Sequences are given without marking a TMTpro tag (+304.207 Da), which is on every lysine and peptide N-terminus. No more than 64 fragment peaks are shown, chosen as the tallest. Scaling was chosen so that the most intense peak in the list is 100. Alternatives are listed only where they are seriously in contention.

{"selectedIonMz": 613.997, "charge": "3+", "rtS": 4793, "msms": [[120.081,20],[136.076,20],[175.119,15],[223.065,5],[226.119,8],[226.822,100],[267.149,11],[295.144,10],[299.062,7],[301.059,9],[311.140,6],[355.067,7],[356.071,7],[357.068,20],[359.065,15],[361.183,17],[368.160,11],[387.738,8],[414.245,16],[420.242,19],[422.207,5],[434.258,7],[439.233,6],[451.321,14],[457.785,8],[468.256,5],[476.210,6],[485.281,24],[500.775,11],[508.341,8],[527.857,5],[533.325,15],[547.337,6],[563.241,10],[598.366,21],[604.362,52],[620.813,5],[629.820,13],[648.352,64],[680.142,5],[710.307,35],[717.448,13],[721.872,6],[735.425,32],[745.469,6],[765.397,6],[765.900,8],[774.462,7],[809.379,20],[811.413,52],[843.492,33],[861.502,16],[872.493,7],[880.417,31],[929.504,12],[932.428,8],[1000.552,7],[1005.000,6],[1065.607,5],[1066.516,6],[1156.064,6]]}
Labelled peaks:
y1 175.119
y3 361.183
y4 476.210
y5 563.241
y6 710.307
y7 809.379
y8 880.417
y10 1066.516
b1 434.258
b2 547.337
b3 604.362
b4 717.448
b5 774.462
b6 861.502
b6-H2O 843.492
F immonium 120.081
Rank 1: ELGIGSVAVFSDADR
Match probability: 0.99
Modifications: only the fixed ones | Explained intensity: 31% | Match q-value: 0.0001 | Protein: Pyruvate carboxylase (Bd3861, Q6MGR3) | Taxon: Bdellovibrio bacteriovorus | Residues whose order the peaks leave open: A13-D14

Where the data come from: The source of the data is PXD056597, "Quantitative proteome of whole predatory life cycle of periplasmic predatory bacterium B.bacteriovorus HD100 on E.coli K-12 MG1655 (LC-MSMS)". Sample source (organism): Bdellovibrio bacteriovorus HD100. Sample details: strain: HD100 and K-12 MG1655; material: cell pellet; genotype: wild type; medium: Ca/HEPES buffer. The sample was digested using trypsin. MS used: Orbitrap Fusion Lumos.